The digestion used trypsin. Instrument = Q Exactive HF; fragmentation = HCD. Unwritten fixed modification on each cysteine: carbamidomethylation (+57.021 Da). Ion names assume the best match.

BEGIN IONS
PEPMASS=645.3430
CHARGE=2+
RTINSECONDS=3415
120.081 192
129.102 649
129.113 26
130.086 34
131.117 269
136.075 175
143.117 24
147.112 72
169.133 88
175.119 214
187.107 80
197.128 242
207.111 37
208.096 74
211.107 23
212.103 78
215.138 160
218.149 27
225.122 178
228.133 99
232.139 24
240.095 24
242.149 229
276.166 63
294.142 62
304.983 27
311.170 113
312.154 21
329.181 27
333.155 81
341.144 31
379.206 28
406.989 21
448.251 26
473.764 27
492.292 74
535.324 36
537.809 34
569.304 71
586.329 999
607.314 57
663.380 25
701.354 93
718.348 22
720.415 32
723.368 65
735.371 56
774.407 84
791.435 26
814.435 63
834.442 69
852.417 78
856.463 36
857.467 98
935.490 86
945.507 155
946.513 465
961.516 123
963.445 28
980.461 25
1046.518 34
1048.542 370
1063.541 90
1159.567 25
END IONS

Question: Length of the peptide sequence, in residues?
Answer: 11 residues.

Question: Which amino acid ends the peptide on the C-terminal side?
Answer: R, that is, arginine.

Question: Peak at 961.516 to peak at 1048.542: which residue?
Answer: The gap is 87.026, which matches serine (S), residue mass 87.032.

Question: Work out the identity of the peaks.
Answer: F immonium = 120.081 | R immonium = 129.113 | y1 = 175.119 | b2-NH3 = 225.122 | b2 = 242.149 | y2 = 276.166 | b3-H2O = 311.170 | b3-NH3 = 312.154 | b3 = 329.181 | y5-NH3 = 569.304 | y5 = 586.329 | y6 = 701.354 | y7 = 814.435 | y8 = 961.516 | y9 = 1048.542 | y10-NH3 = 1159.567

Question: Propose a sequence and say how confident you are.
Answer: LQSFLDPNVTR (0.99)

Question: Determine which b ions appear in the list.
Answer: b2 and b3.